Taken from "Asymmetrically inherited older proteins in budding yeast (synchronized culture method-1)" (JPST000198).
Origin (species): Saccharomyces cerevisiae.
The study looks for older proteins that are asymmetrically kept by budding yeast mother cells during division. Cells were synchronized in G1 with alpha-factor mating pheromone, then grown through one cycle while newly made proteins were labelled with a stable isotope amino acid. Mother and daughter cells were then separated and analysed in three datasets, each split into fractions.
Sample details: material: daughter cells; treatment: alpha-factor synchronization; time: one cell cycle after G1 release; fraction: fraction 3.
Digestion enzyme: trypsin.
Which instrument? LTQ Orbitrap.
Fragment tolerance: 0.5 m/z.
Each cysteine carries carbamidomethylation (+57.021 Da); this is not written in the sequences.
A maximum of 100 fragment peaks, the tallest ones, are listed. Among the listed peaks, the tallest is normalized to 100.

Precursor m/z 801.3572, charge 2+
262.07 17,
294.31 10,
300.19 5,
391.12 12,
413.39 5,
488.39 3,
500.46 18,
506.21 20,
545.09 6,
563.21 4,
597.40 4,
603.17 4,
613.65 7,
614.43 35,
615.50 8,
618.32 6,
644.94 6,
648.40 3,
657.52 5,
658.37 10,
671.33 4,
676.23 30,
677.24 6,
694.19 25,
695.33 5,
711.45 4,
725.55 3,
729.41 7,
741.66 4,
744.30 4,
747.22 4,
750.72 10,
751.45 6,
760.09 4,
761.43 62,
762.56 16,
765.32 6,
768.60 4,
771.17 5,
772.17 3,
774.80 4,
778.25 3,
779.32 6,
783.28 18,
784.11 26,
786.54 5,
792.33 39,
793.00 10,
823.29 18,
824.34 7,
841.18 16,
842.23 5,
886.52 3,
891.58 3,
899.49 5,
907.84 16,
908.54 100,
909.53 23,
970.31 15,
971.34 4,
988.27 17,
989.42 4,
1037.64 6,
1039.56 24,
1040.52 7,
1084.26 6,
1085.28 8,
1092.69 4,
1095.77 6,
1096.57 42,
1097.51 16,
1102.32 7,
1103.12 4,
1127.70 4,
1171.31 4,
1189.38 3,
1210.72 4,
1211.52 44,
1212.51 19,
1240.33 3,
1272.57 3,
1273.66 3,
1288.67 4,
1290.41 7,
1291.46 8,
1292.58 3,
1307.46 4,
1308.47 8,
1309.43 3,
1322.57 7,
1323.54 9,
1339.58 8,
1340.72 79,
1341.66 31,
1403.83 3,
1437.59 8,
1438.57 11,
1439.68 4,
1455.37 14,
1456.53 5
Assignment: TCEDGMFFNSLFK[Label:13C(6)] 99%
Modified residues: a heavy SILAC label on K13
Elemental formula: C65[13C]6H102N16O22S2
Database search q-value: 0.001
Protein: Vacuole morphology and inheritance protein 14 (VAC14, Q06708)
Protein's organism: Saccharomyces cerevisiae
Precursor neutral mass: 1600.700 Da
Residues the ladder does not order: F12-K13
Annotated peaks:
908.54: y7
1340.72: y11
761.43: y6
1211.52: y10
1096.57: y9
792.33: p-H2O^2
614.43: y5
1341.66: y11+i
676.23: b6-H2O
694.19: b6
1039.56: y8
909.53: y7+i
506.21: b4
1212.51: y10+i
823.29: b7-H2O
500.46: y4
262.07: b2
988.27: b8
762.56: y6+i
1097.51: y9+i
841.18: b7
970.31: b8-H2O
391.12: b3
750.72: y12^2
1323.54: y11-NH3
615.50: y5+i
1085.28: b9-NH3
1040.52: y8+i
1102.32: b9
824.34: b7-H2O+i
1322.57: y11-H2O
677.24: b6-H2O+i
545.09: b5-H2O
695.33: b6+i
413.39: y3
842.23: b7+i
300.19: y2
989.42: b8+i
1103.12: b9+i
971.34: b8-H2O+i
563.21: b5
1189.38: b10
891.58: y7-NH3